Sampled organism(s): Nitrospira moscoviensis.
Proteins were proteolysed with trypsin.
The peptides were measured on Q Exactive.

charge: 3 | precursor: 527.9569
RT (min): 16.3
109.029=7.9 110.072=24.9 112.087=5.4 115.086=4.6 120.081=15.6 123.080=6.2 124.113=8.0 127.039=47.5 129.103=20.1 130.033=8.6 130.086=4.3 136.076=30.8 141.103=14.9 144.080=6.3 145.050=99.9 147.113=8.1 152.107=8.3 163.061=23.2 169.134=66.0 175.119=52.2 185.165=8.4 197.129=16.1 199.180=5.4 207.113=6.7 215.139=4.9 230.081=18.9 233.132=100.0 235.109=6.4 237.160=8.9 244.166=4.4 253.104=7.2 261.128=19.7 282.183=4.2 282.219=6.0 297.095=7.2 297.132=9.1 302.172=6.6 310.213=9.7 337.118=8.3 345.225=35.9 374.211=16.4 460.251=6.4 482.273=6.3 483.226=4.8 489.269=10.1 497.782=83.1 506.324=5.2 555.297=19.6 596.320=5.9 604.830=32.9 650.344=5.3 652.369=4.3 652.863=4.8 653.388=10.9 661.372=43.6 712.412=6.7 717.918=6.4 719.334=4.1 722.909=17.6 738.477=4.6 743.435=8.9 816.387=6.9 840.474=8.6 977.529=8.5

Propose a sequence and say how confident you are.
M[Oxidation]ILVDHQIRDAVR
Estimated confidence: 99%

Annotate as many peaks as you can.
a2 = 233.132, y8++ = 497.782, y1 = 175.119, y11++ = 661.372, y3 = 345.225, y10++ = 604.830, Imm-H = 110.072, b2 = 261.128, y9++ = 555.297, b3 = 374.211, b2-CH4SO = 197.129, y8-NH3++ = 489.269, b3-CH4SO = 310.213, y7-NH3 = 840.474, y8-NH3 = 977.529, y6-NH3 = 712.412, y4 = 460.251, y12++ = 717.918, y10-NH3++ = 596.320, Imm-R-NH3 = 112.087, y11-NH3++ = 652.863, y11-H2O++ = 652.369

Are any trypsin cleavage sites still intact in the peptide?
1, namely after R9.

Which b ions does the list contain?
b2 and b3.

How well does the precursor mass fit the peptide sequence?
The calculated m/z comes out at 527.9558, for an error of +2.0 ppm.

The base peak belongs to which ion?
m/z 233.132 corresponds to a2, i.e. the first 2 residues (MI), charge 1+, minus CO.